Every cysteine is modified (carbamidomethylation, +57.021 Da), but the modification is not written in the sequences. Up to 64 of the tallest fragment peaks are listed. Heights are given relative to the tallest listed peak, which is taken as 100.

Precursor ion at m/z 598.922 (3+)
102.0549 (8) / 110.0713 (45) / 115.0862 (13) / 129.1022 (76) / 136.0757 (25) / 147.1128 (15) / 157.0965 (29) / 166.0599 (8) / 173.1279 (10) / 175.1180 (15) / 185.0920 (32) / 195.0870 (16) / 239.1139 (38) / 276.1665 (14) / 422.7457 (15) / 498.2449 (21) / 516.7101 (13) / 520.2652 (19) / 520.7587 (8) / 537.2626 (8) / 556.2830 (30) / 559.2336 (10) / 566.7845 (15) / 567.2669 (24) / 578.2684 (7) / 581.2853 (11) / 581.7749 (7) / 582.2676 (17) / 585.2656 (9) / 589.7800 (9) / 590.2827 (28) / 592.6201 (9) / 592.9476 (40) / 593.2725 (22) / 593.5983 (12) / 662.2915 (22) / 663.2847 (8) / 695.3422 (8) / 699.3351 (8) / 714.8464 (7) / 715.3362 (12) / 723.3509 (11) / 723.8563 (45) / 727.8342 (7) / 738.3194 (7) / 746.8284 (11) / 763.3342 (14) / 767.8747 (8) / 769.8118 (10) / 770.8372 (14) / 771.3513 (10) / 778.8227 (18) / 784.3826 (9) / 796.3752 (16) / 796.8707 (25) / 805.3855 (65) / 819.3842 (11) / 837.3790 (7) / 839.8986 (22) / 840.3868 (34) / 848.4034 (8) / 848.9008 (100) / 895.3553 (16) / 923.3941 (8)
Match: THYNDTYHTPNM(+15.99)ER
Match confidence: 0.90
PTMs: oxidation on M12
Molecular formula: C75H107N23O27S
Calculated monoisotopic mass: 1793.7427 Da
Bonds covered: 5 of 13
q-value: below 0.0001
Observed mass: 1793.744 Da
Order not fixed by the main ion series: T1-H2, Y3-Y7, P10-E13
Labelled peaks: 102.05 Imm-E | 110.07 Imm-H | 136.08 Imm-Y | 175.12 y_1 | 239.11 b_2 | 516.71 b_8 2+ | 662.29 y_5 | 699.34 y_6-CH4SO | 746.83 y_12-CH4SO 2+ | 763.33 y_6 | 769.81 y_12-H2O 2+ | 778.82 y_12 2+ | 895.36 b_7

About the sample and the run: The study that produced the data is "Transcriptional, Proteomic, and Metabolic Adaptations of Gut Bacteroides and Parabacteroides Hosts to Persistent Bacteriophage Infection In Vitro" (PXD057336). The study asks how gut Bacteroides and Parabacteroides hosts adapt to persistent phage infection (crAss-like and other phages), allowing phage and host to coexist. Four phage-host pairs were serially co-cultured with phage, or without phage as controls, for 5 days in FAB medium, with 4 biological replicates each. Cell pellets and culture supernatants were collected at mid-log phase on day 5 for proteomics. Protease used: trypsin. Fragmentation by HCD; spectra measured on Orbitrap Exploris 480.